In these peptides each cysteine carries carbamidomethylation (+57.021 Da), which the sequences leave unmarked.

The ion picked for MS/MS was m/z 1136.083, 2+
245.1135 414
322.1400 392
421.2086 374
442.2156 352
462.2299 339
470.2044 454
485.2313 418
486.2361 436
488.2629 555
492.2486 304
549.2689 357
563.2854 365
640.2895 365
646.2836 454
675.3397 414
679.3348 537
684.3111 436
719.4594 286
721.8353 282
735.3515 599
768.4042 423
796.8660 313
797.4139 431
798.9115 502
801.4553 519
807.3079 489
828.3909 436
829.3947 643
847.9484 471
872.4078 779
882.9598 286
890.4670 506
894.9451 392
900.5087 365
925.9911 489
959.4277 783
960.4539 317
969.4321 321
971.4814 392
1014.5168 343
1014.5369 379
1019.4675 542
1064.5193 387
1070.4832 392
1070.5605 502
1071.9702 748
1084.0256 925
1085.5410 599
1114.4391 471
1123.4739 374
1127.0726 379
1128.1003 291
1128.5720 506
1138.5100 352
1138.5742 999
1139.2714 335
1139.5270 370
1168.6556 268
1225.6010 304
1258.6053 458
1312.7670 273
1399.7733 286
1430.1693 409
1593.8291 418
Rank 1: ASYVAWGHSTVVNPWGEVLAK
Confidence in the match: 90%
Modifications: none; Elemental formula: C106H155N27O29; Matched intensity: 25%; Bonds covered: 9 of 20; Protein: Omega-amidase NIT2 (NIT2, Q9NQR4); Location: 214-234; Organism: Homo sapiens
Labelled peaks:
245.1135 414 ?
322.1400 392 b3
421.2086 374 b4
442.2156 352 ?
462.2299 339 ?
470.2044 454 internal PWGE
485.2313 418 ?
486.2361 436 ?
488.2629 555 ?
492.2486 304 b5
549.2689 357 ?
563.2854 365 ?
640.2895 365 ?
646.2836 454 ?
675.3397 414 ?
679.3348 537 ?
684.3111 436 ?
719.4594 286 ?
721.8353 282 ?
735.3515 599 b7
768.4042 423 ?
796.8660 313 ?
797.4139 431 y15²⁺
798.9115 502 ?
801.4553 519 ?
807.3079 489 ?
828.3909 436 b15²⁺
829.3947 643 ?
847.9484 471 ?
872.4078 779 b8
882.9598 286 ?
890.4670 506 y16²⁺
894.9451 392 ?
900.5087 365 ?
925.9911 489 y17²⁺
959.4277 783 b9
960.4539 317 ?
969.4321 321 ?
971.4814 392 ?
1014.5168 343 ?
1014.5369 379 ?
1019.4675 542 ?
1064.5193 387 ?
1070.4832 392 ?
1070.5605 502 ?
1071.9702 748 ?
1084.0256 925 ?
1085.5410 599 ?
1114.4391 471 ?
1123.4739 374 ?
1127.0726 379 parent-H2O²⁺
1128.1003 291 ?
1128.5720 506 ?
1138.5100 352 ?
1138.5742 999 ?
1139.2714 335 ?
1139.5270 370 ?
1168.6556 268 ?
1225.6010 304 ?
1258.6053 458 b12
1312.7670 273 ?
1399.7733 286 y13
1430.1693 409 ?
1593.8291 418 y15

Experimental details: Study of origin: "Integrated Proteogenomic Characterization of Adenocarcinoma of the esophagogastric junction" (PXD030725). Material from Homo sapiens was analysed. Experimental condition: material: esophagogastric junction tissue. Enzymatic digestion was performed using trypsin. The instrument was autoflex.